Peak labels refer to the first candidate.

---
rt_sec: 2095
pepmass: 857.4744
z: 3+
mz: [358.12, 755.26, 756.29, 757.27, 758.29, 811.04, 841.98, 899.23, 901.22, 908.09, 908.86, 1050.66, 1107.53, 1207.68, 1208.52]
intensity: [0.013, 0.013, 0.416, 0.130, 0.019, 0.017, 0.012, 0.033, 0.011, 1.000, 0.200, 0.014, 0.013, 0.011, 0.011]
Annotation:
908.09: y15(2+)
756.29: b5
757.27: b5 13C
ID: [TMT6plex]-QIGIDPPRGVLMYGPPGC[Carbamidomethyl]GK[TMT6plex], 90%
Modifications: a TMT 6/10/11-plex tag on the N-terminus, carbamidomethylation on C18 and a TMT 6/10/11-plex tag on K20; Calculated monoisotopic mass: 2569.3915 Da; Mass error: +3.9 ppm; Bond coverage: 1 of 19; From protein: 26S proteasome regulatory subunit 6B (PSMC4, P43686); Residues: 193-212; Stretches of unproven order: Q1-D5, P6-K20

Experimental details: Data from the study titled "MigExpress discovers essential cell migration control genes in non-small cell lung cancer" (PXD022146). The sample was sourced from Homo sapiens. Sample details: material: cultured cells (cell lysate); medium: RPMI with 10% FBS. The protease used was trypsin. Recorded with CID fragmentation (instrument: Orbitrap Fusion Lumos). MS2 resolution: low (0.5 m/z tolerance).